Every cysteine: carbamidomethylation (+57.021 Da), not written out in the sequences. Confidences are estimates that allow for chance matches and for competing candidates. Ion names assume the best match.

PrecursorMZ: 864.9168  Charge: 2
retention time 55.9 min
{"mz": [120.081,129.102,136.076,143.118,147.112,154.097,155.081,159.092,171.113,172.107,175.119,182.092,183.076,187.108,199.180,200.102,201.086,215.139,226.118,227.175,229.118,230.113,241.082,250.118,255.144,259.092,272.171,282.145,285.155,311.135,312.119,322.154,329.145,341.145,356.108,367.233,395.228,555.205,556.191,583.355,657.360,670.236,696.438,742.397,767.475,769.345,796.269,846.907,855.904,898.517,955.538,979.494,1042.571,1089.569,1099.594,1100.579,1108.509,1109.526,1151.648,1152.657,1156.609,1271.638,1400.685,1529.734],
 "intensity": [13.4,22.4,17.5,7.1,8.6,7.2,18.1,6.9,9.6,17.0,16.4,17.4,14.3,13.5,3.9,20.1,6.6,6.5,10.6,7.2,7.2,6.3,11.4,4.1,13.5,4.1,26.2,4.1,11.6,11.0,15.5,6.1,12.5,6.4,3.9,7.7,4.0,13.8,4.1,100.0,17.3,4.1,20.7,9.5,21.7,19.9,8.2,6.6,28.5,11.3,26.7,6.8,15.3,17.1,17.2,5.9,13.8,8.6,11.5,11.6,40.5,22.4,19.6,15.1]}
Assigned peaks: y1 +R 175.119, y2 +P 272.171, y5 +PTL 583.355, y6 +L 696.438, y7 +A 767.475, y8 +M 898.517, y9 +G 955.538, y10 +S 1042.571, y11 +G 1099.594, y12 +G 1156.609, y13 +D 1271.638, y14 +E 1400.685, y15 +E 1529.734, b2 +QA 200.102, b3 +E 329.145, y2-NH3 255.144, b2-H2O 182.092, b2-NH3 183.076, b3-H2O 311.135, b3-NH3 312.119, b5-H2O 555.205, b5-NH3 556.191, b7-NH3 670.236, a2 172.107, prec-H2O++ 855.904, internal AE 201.086, internal TL 215.139, internal EE-H2O 241.082, internal EE 259.092
Candidates, best first:
* QAEEDGGSGMALPTLPR: 0.99
Mods: none
Matched intensity: 62%
Cleavages seen: 13 of 16
Stretches of unproven order: Q1-A2, P13-L15

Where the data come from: Material from Homo sapiens was analysed. Conditions of this sample: clinical group: rheumatoid arthritis; material: CD14+ monocytes; treatment: tocilizumab; time: 4 months; method: LC-MS/MS Q Exactive. These are HCD spectra.